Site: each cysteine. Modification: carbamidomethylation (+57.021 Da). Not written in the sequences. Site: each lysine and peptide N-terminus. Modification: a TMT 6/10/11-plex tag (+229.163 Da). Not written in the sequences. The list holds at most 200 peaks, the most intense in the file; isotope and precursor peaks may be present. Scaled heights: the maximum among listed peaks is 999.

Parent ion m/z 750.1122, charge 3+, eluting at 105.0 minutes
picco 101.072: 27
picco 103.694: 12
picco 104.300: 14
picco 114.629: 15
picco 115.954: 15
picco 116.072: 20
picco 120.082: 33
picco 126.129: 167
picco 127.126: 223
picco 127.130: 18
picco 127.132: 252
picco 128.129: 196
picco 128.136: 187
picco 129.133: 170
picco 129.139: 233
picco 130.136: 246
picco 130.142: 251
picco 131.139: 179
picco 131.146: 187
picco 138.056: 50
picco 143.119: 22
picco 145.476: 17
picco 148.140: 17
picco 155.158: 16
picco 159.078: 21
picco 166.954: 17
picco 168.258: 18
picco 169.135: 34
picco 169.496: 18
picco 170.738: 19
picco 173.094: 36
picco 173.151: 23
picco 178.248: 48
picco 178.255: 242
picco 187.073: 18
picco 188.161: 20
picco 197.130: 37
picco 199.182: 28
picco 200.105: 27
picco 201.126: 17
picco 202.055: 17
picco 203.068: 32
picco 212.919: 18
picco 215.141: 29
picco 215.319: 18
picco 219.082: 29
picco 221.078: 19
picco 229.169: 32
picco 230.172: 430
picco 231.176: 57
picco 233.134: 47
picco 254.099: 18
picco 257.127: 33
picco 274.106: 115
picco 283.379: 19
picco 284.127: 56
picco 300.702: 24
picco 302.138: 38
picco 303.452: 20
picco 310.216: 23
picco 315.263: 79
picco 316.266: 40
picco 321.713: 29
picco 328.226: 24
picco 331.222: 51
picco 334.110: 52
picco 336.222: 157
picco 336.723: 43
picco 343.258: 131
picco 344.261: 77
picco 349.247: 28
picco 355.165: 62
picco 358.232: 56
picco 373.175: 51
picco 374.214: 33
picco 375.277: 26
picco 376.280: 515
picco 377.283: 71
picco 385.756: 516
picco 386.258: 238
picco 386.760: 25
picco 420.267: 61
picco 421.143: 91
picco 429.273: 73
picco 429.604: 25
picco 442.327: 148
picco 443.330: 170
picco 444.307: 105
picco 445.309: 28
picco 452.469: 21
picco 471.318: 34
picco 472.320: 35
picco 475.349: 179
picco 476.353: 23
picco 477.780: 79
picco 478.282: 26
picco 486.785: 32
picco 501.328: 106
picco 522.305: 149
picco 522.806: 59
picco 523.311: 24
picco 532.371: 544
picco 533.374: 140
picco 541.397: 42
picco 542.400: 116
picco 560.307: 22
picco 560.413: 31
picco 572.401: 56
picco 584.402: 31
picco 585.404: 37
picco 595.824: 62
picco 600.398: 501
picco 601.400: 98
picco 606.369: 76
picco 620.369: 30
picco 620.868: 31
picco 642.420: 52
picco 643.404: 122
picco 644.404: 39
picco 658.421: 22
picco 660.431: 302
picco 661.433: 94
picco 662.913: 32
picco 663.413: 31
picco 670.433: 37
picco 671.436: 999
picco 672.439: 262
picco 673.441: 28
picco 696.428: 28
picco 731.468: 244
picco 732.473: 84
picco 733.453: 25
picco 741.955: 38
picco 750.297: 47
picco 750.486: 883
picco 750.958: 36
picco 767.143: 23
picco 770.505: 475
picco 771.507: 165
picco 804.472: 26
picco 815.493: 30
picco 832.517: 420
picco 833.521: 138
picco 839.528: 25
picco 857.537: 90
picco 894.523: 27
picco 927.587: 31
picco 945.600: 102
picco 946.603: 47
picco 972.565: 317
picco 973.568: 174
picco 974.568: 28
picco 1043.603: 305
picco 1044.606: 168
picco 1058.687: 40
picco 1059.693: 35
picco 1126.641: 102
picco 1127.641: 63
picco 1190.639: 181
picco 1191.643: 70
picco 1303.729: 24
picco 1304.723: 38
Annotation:
m/z 671.436: b(5)
m/z 532.371: y(3)
m/z 376.280: y(1)
m/z 600.398: b(4)
m/z 770.505: b(6)
m/z 230.172: whole tag
m/z 832.517: y(6)
m/z 972.565: b(8)
m/z 1043.603: b(9)
m/z 660.431: y(4)
m/z 672.439: b(5) iso1
m/z 127.132: reporter
m/z 130.142: reporter
m/z 130.136: reporter
m/z 731.468: y(5)
m/z 129.139: reporter
m/z 127.126: reporter
m/z 128.129: reporter
m/z 128.136: reporter
m/z 131.146: reporter
m/z 1190.639: b(10)
m/z 131.139: reporter
m/z 475.349: y(2)
m/z 973.568: b(8) iso1
m/z 129.133: reporter
m/z 1044.606: b(9) iso1
m/z 126.129: reporter
m/z 771.507: b(6) iso1
m/z 533.374: y(3) iso1
m/z 833.521: y(6) iso1
m/z 643.404: y(4)-NH3
m/z 274.106: int(SDA)
m/z 501.328: b(3)
m/z 444.307: b(2)
m/z 1126.641: b(10)-CH4SO
m/z 945.600: y(7)
m/z 601.400: b(4) iso1
m/z 661.433: y(4) iso1
m/z 421.143: int(SDAM[+15.9949])
m/z 857.537: b(7)
m/z 732.473: y(5) iso1
m/z 377.283: y(1) iso1
m/z 1191.643: b(10) iso1
m/z 1127.641: b(10)-CH4SO iso1
m/z 231.176: whole tag iso1
m/z 284.127: int(VSD-H2O)
m/z 572.401: a(4)
m/z 642.420: y(4)-H2O
m/z 334.110: int(DAM[+15.9949])
m/z 331.222: b(1)
m/z 373.175: int(AVSD)
m/z 946.603: y(7) iso1
m/z 1058.687: y(8)
m/z 644.404: y(4)-NH3 iso1
m/z 1304.723: b(11) iso1
m/z 302.138: int(VSD)
m/z 197.130: int(LT-H2O)
m/z 173.094: int(TA)
m/z 1059.693: y(8) iso1
m/z 257.127: int(AQG)
m/z 374.214: int(M[+15.9949]LL)
m/z 203.068: int(SD)
m/z 927.587: y(7)-H2O
m/z 815.493: y(6)-NH3
m/z 219.082: int(AM[+15.9949])
m/z 215.141: int(LT)
m/z 445.309: b(2) iso1
m/z 673.441: b(5) iso2
m/z 974.568: b(8) iso2
m/z 200.105: int(AQ)
m/z 101.072: imm(Q)
m/z 839.528: b(7)-H2O
m/z 328.226: int(LLT)
m/z 1303.729: b(11)
m/z 310.216: int(LLT-H2O)
m/z 476.353: y(2) iso1
m/z 159.078: int(DA-CO)
m/z 187.073: int(DA)
m/z 127.130: reporter
Peptide matches:
  TIGVAVSDAM[+15.9949]LLTAQGVK - 99%
Molecular formula: C93[13C]8H176N22[15N]2O30S
Theoretical neutral mass: 2247.2914 Da
Error: +10.4 ppm
Matched intensity: 69%
Backbone bonds with an ion: 17 of 17
From protein: Putative pre-16S rRNA nuclease (Dhaf_3562, B8FQB9)
Residues: 12-29
Taxon: Desulfitobacterium hafniense

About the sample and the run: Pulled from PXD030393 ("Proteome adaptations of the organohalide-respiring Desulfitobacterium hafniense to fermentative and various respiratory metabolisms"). The material is from Desulfitobacterium hafniense DCB-2. Sample conditions: strain: DCB-2; material: cells; extract: OFF-Gel peptide fraction; fraction: 07. Peptides were generated by digestion with trypsin. Spectra from Orbitrap Fusion Lumos, fragmentation method HCD.